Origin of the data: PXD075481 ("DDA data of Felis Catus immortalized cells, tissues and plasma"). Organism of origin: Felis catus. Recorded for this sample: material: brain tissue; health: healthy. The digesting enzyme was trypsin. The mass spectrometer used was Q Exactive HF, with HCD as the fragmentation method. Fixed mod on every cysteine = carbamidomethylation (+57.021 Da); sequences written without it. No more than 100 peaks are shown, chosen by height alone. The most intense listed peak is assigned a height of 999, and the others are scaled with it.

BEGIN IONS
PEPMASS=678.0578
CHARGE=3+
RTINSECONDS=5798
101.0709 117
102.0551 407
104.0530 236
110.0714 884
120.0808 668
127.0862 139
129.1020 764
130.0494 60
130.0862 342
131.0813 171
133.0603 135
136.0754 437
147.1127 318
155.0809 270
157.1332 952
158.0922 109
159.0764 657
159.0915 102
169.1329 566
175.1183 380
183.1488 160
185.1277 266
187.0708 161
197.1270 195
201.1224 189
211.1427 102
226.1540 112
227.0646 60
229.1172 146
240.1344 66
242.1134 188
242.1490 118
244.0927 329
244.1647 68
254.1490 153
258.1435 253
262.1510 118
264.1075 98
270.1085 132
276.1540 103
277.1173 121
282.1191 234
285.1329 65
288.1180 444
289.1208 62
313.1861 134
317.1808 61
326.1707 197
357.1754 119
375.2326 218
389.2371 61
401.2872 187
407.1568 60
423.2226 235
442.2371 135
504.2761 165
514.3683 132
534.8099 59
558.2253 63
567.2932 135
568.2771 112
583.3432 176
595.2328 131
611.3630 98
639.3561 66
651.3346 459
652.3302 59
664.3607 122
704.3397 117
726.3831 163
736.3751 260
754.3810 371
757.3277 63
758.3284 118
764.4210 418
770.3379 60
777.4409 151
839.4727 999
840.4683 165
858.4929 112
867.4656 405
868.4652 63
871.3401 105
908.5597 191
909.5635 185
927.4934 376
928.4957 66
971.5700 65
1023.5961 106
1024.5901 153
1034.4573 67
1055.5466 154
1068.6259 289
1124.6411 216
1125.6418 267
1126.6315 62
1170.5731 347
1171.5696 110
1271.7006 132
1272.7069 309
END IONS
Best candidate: VEGRPGASLPPLDLQLLEK (confidence 0.99)
Modifications: none
Elemental formula: C91H154N24O28
Calculated monoisotopic mass: 2031.1364 Da
Mass error: +7.4 ppm
Intensity explained: 27%
Bond coverage: 10 of 18
Stretches of unproven order: V1-E2, G3-R4, P5-S8, D13-L16
Ions assigned:
- y1, 147.1127
- y2, 276.1540
- y3, 389.2371
- y7, 858.4929
- y8, 971.5700
- y9, 1068.6259
- y10++, 583.3432
- b2, 229.1172
- b4, 442.2371
- b8, 754.3810
- b9, 867.4656
- y1-H2O, 129.1020
- y1-NH3, 130.0862
- b8-H2O, 736.3751
- a2, 201.1224
- a3, 258.1435
- a8, 726.3831
- a9, 839.4727
- imm(Q), 101.0709
- imm(E), 102.0551
- a9 13C, 840.4683
- b9 13C, 868.4652